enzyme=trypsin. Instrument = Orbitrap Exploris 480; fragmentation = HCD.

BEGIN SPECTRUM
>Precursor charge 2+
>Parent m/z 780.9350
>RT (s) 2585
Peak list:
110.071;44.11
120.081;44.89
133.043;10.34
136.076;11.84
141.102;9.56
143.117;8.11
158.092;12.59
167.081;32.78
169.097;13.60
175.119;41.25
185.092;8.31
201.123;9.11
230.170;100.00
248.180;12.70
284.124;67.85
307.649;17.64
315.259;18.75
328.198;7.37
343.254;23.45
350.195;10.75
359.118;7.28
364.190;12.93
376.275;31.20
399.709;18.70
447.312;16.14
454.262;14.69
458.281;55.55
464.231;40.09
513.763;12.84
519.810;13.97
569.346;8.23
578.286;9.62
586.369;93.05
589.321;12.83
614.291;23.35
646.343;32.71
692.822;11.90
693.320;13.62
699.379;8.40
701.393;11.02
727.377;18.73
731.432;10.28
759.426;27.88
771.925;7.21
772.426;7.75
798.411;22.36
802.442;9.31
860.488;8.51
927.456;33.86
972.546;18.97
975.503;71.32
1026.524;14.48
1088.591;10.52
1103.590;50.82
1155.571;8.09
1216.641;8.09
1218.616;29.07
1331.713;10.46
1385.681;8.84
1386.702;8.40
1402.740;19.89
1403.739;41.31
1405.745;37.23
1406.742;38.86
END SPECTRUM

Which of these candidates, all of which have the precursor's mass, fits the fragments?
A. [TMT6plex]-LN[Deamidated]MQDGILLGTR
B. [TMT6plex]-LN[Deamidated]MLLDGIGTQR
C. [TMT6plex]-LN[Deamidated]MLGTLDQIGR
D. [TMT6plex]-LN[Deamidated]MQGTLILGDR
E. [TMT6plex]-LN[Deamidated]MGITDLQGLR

The peptide is [TMT6plex]-LN[Deamidated]MGITDLQGLR (E). Matches among the b and y ions: 7 for A, 7 for B, 13 for C, 7 for D and 15 for E.

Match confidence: 0.99
What each peak is: 175.119 (y1), 586.369 (y5), 701.393 (y6), 802.442 (y7), 972.546 (y9), 1103.590 (y10), 1218.616 (y11), 343.254 (b1), 458.281 (b2), 589.321 (b3), 646.343 (b4), 759.426 (b5), 975.503 (b7), 1088.591 (b8), 1216.641 (b9), 158.092 (y1-NH3), 328.198 (y3-NH3), 569.346 (y5-NH3), 315.259 (a1), 731.432 (a5), 771.925 (p-H2O++), 772.426 (p-NH3++), 230.170 (whole tag)